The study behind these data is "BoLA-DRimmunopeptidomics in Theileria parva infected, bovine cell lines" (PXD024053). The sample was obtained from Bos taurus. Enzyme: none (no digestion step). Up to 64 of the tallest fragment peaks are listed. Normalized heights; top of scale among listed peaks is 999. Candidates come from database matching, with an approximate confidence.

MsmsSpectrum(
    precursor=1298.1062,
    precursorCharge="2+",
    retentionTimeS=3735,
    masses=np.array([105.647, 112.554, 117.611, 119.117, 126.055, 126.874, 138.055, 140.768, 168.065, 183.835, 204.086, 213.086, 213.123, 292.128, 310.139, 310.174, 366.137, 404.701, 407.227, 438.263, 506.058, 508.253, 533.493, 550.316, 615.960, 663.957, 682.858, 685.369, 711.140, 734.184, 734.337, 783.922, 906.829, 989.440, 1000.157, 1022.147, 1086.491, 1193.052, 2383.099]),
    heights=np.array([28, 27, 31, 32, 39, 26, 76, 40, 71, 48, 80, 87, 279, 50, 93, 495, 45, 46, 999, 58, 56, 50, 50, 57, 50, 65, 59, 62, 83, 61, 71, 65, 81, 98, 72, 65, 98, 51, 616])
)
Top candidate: DPPPPYTAYKYPDIDQPDDPPPP, 0.90
Monoisotopic mass: 2594.1853 Da
Precursor error: +4.8 ppm
Bonds covered: 6 of 22
Taxon: Bos taurus
Observed mass: 2594.198 Da
Residues whose order the peaks leave open: D1-P2, P4-Q16, P17-D19
Fragment matches: 213.086 = b2, 213.123 = y2, 292.128 = b3-18, 310.139 = b3, 310.174 = y3, 407.227 = y4, 734.337 = y7